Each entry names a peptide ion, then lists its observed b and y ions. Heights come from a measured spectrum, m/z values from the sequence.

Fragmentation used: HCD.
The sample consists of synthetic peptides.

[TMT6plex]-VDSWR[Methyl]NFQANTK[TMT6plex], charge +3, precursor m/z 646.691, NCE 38
picco 329.239 int. 29 (b1)
picco 376.276 int. 52 (y1)
picco 444.266 int. 100 (b2)
picco 477.323 int. 42 (y2)
picco 501.272 int. 8 (b6^2+)
picco 531.298 int. 30 (b3)
picco 591.366 int. 53 (y3)
picco 611.349 int. 8 (y8^2+)
picco 638.835 int. 26 (b8^2+)
picco 662.403 int. 77 (y4)
picco 674.354 int. 14 (b9^2+)
picco 704.388 int. 14 (y9^2+)
picco 717.377 int. 35 (b4)
picco 731.375 int. 24 (b10^2+)
picco 747.904 int. 95 (y10^2+)
picco 781.899 int. 7 (b11^2+)
picco 790.462 int. 31 (y5)
picco 805.418 int. 30 (y11^2+)
picco 937.530 int. 17 (y6)
picco 1051.573 int. 13 (y7)

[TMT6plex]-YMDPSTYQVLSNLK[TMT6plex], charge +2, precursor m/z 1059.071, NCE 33
picco 376.276 int. 18 (y1)
picco 393.234 int. 14 (b1)
picco 489.360 int. 7 (y2)
picco 524.274 int. 10 (b2)
picco 603.403 int. 7 (y3)
picco 639.301 int. 100 (b3)
picco 690.435 int. 15 (y4)
picco 736.354 int. 1 (b4)
picco 739.924 int. 1 (y11^2+)
picco 803.519 int. 12 (y5)
picco 823.386 int. 3 (b5)
picco 902.587 int. 6 (y6)
picco 924.433 int. 3 (b6)
picco 1030.646 int. 5 (y7)
picco 1087.497 int. 3 (b7)
picco 1193.709 int. 3 (y8)
picco 1215.555 int. 4 (b8)
picco 1294.757 int. 2 (y9)
picco 1314.624 int. 3 (b9)
picco 1381.789 int. 1 (y10)
picco 1427.708 int. 2 (b10)
picco 1478.842 int. 23 (y11)
picco 1514.740 int. 1 (b11)
picco 1593.869 int. 2 (y12)

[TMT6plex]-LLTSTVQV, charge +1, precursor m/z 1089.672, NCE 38
picco 246.145 int. 4 (y2)
picco 343.254 int. 100 (b1)
picco 456.338 int. 74 (b2)
picco 557.386 int. 45 (b3)
picco 644.418 int. 46 (b4)
picco 745.466 int. 43 (b5)
picco 844.534 int. 11 (b6)

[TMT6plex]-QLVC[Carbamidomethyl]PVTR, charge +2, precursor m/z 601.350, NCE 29
picco 175.119 int. 78 (y1)
picco 358.229 int. 79 (b1)
picco 471.313 int. 44 (b2)
picco 472.288 int. 20 (y4)
picco 570.381 int. 66 (b3)
picco 632.318 int. 43 (y5)
picco 730.412 int. 100 (b4)
picco 731.387 int. 60 (y6)
picco 844.471 int. 92 (y7)
picco 926.533 int. 45 (b6)
picco 1027.581 int. 45 (b7)

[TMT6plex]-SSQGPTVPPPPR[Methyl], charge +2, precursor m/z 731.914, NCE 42
picco 189.135 int. 34 (y1)
picco 286.187 int. 9 (y2)
picco 317.202 int. 36 (b1)
picco 383.240 int. 18 (y3)
picco 404.234 int. 32 (b2)
picco 480.293 int. 25 (y4)
picco 532.293 int. 51 (b3)
picco 577.346 int. 100 (y5)
picco 589.314 int. 50 (b4)
picco 676.414 int. 7 (y6)
picco 686.367 int. 7 (b5)
picco 787.415 int. 74 (b6)
picco 874.515 int. 14 (y8)
picco 886.483 int. 63 (b7)
picco 931.536 int. 19 (y9)
picco 983.536 int. 3 (b8)
picco 1059.595 int. 5 (y10)
picco 1146.627 int. 11 (y11)

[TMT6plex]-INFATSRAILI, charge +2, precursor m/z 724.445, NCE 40
picco 132.102 int. 8 (y1)
picco 245.186 int. 32 (y2)
picco 343.254 int. 95 (b1)
picco 429.307 int. 14 (y4)
picco 457.297 int. 67 (b2)
picco 496.300 int. 21 (y9^2+)
picco 510.295 int. 100 (b7^2+)
picco 545.814 int. 45 (b8^2+)
picco 585.408 int. 8 (y5)
picco 602.356 int. 56 (b9^2+)
picco 604.366 int. 59 (b3)
picco 658.898 int. 33 (b10^2+)
picco 672.440 int. 18 (y6)
picco 675.403 int. 88 (b4)
picco 773.488 int. 14 (y7)
picco 776.450 int. 60 (b5)
picco 844.525 int. 27 (y8)
picco 863.482 int. 21 (b6)
picco 991.594 int. 29 (y9)
picco 1019.584 int. 3 (b7)
picco 1105.636 int. 88 (y10)